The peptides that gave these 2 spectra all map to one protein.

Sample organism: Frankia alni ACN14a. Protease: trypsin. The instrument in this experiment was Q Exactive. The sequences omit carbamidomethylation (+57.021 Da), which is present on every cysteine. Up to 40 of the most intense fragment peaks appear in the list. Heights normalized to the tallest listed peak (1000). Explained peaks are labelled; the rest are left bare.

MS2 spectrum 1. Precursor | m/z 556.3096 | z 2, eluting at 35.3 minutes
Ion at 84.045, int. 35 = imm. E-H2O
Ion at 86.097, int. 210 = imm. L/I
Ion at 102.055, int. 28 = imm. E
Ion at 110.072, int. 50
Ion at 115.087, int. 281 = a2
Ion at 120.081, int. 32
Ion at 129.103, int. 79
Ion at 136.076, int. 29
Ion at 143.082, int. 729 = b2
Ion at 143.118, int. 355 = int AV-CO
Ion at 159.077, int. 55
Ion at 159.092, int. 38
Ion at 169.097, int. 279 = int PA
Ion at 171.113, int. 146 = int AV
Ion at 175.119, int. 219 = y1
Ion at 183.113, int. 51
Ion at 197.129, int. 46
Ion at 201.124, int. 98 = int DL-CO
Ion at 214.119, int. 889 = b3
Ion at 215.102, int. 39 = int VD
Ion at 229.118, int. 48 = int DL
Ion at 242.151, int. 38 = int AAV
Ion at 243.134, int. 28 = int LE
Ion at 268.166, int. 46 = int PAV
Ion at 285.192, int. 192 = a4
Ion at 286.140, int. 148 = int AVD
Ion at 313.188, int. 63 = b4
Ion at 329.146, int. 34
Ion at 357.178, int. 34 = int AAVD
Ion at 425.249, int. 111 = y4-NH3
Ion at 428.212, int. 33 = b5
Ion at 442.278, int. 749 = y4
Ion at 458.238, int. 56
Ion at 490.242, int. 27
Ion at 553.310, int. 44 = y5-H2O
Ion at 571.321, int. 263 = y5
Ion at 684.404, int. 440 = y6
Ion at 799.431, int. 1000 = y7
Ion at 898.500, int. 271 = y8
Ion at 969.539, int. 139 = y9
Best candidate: AAAVDLEPAVR [confident, 99%]

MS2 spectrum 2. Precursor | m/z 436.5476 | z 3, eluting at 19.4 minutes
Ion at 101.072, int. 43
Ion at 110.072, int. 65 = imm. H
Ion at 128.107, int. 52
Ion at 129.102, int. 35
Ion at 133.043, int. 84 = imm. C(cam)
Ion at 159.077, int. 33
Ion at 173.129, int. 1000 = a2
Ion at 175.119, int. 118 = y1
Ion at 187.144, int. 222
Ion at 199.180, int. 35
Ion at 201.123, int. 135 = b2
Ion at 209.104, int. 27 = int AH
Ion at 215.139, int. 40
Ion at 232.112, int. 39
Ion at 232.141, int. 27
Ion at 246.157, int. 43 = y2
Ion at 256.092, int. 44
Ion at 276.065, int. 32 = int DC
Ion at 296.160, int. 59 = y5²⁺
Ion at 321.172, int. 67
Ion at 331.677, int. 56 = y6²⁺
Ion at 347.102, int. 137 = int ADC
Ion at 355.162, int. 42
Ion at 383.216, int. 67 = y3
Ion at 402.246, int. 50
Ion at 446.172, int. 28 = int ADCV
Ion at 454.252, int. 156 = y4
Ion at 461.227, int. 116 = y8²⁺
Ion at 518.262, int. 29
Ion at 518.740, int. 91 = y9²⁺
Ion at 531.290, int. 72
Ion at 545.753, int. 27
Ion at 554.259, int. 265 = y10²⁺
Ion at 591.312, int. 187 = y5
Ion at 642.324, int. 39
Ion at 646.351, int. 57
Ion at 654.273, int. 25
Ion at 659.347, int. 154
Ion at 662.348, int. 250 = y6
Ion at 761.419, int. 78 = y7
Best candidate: SIADCVAHAHAR [confident, 99%]

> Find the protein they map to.
DUF1704 domain-containing protein (FRAAL5442, Q0REN3).

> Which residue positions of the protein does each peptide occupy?
AAAVDLEPAVR (151-161), SIADCVAHAHAR (297-308).

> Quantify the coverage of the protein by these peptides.
They cover 23 of 388 residues (6%).